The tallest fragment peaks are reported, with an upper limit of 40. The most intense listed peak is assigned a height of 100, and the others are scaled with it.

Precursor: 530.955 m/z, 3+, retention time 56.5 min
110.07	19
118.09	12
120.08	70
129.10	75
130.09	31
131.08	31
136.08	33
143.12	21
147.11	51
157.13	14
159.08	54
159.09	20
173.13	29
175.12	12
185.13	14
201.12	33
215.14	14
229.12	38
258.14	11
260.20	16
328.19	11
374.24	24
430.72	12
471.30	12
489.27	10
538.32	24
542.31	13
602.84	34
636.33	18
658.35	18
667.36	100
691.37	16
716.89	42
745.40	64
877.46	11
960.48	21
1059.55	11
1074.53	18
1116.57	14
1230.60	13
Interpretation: TGVEEGRLIFDNLK, probability 99%
PTMs: none
Elemental formula: C70H115N19O23
Bond coverage: 10 of 13
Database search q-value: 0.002
Precursor neutral mass: 1589.843 Da
Termini: one end was not made by the enzyme
Order taken from the database: G6-I9
Peaks accounted for:
y1	147.11
y2	260.20
y3	374.24
y4	489.27
y5	636.33
y9^2	538.32
y10^2	602.84
y11^2	667.36
y12^2	716.89
y13^2	745.40
b2	159.08
b3	258.14
y1-H2O	129.10
y1-NH3	130.09
y11-H2O^2	658.35
a2	131.08
internal VE-CO	201.12
internal VE	229.12
imm(F)	120.08

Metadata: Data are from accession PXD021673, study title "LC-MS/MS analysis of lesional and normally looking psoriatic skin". Source organism: Homo sapiens. Label-free proteomics of skin biopsies comparing lesional and normally looking (uninvolved) skin of plaque psoriasis patients with skin of healthy volunteers. Each patient gave a paired lesional and uninvolved biopsy; volunteers gave one biopsy each (5 per group). Differentially expressed proteins were examined for metabolic changes and estrogen-responsive proteins. The proteins were cleaved with trypsin. The peptide ions were fragmented by HCD; the mass spectrometer was Q Exactive.